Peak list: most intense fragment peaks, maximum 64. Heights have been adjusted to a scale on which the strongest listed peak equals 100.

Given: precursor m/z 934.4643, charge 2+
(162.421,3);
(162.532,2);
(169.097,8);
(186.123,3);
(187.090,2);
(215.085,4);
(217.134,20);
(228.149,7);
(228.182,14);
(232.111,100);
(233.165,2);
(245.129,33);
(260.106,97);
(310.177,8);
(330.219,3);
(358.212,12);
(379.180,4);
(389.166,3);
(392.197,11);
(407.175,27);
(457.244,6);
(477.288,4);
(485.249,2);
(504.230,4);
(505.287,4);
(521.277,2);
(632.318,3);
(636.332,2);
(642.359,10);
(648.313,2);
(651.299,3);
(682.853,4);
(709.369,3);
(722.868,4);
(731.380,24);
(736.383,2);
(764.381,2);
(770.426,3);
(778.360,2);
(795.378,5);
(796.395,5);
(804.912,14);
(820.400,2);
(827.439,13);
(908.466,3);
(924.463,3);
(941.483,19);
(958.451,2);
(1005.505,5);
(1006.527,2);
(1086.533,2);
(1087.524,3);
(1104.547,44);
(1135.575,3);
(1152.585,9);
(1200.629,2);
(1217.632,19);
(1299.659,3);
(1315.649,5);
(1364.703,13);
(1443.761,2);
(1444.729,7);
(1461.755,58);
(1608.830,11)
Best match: C[+57.0215]VFPFIYNGQK[+57.0215]FYK
Estimated probability: 90%
Elemental formula: C91H126N20O21S
Precursor error: +0.7 ppm
Explained intensity: 84%
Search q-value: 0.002
Neutral mass: 1866.914 Da
Order not shown by the fragments: C1-V2, Y13-K14
Ion assignments:
232.111  a2
260.106  b2
1461.755  y11
1104.547  y8
245.129  int FP
407.175  b3
731.380  y11^2
217.134  int FP-CO
941.483  y7
1217.632  y9
804.912  y12^2
827.439  y6
1364.703  y10
358.212  int PFI
1608.830  y12
392.197  int FPF
642.359  y4
310.177  y2
1444.729  y11-NH3
457.244  y3
796.395  y12-NH3^2
379.180  a3
504.230  b4
682.853  y10^2
722.868  y11-NH3^2
1087.524  y8-NH3
389.166  b3-H2O
924.463  y7-NH3
651.299  b5
770.426  y5
521.277  int PFIY
736.383  a6
485.249  int NGQK[+57.0215]
764.381  b6

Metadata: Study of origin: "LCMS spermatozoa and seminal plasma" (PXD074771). Sample organism: Equus caballus. Recorded for this sample: material: seminal plasma. Enzyme: trypsin. Spectra were recorded on Q Exactive HF using HCD fragmentation.